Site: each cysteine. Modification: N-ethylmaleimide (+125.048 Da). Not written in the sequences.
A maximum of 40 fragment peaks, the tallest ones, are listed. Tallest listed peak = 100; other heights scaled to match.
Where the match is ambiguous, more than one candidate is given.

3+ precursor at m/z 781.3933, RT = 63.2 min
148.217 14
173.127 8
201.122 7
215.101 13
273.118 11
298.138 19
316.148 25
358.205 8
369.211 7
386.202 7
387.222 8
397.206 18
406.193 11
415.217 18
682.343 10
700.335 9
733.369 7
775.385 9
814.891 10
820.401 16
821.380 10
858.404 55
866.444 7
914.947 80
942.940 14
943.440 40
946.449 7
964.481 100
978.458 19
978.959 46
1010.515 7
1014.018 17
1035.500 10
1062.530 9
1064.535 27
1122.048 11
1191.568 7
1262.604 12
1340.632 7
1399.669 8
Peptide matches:
  VDTVVISTQHAEEISTEDLQK - very high, 99%
Modifications: none | Elemental formula: C99H164N26O39 | Precursor error: -2.9 ppm | Bonds covered: 13 of 20 | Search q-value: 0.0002 | Residues whose order the peaks leave open: T8-Q9, E13-I14, T16-K21
Fragment assignments: y(6) = 733.369 | y(7) = 820.401 | y(9) = 1062.530 | y(10) = 1191.568 | y(11) = 1262.604 | y(12) = 1399.669 | y(12)^2+ = 700.335 | y(14)^2+ = 814.891 | y(15)^2+ = 858.404 | y(16)^2+ = 914.947 | y(17)^2+ = 964.481 | y(18)^2+ = 1014.018 | y(19)^2+ = 1064.535 | y(20)^2+ = 1122.048 | b(2) = 215.101 | b(3) = 316.148 | b(4) = 415.217 | b(3)-18 = 298.138 | b(4)-18 = 397.206 | a(4) = 387.222 | prec-18^3+ = 775.385 | internal TV-28 = 173.127 | internal TV = 201.122

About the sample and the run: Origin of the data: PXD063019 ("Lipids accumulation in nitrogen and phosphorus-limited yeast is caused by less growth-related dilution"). The study covers Yarrowia lipolytica and Rhodotorula toruloides. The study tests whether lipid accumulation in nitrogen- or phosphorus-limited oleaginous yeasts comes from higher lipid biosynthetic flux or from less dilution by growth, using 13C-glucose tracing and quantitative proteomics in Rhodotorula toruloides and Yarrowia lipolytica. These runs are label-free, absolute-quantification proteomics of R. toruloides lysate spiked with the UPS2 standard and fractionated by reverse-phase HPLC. Sample details: strain: IFO0880; material: cells; method: label-free data-dependent acquisition, Orbitrap Fusion Lumos. Proteolytic enzyme: trypsin. Ions fragmented via HCD.